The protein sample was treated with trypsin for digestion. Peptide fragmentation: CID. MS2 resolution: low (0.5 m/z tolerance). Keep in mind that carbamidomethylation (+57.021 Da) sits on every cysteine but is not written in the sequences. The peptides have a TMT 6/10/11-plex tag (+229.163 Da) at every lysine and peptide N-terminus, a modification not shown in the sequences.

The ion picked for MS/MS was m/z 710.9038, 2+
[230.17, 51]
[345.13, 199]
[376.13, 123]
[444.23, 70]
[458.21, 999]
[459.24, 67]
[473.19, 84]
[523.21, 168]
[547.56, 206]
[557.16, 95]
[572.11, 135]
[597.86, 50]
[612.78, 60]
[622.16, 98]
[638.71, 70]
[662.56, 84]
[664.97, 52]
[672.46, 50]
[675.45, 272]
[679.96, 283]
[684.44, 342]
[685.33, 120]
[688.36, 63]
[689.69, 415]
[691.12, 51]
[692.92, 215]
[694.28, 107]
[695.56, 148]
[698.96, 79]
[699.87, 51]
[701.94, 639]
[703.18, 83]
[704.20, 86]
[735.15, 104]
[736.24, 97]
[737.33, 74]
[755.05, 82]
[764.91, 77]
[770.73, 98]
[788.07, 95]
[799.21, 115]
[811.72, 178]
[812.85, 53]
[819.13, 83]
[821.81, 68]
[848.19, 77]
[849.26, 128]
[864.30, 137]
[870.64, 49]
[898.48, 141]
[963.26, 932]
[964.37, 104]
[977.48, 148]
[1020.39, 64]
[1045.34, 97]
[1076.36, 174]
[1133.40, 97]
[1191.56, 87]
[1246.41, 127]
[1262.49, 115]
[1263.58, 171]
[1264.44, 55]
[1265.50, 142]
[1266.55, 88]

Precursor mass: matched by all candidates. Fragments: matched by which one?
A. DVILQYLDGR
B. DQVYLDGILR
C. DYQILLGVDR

It's B: DQVYLDGILR.

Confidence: 99%
What each peak is: 345.13: b1; 458.21: y4; 459.24: y4+i; 473.19: b2; 572.11: b3; 701.94: prec-H2O²⁺; 735.15: b4; 848.19: b5; 849.26: y7; 963.26: b6; 964.37: b6+i; 1020.39: b7; 1076.36: y9; 1133.40: b8; 1246.41: b9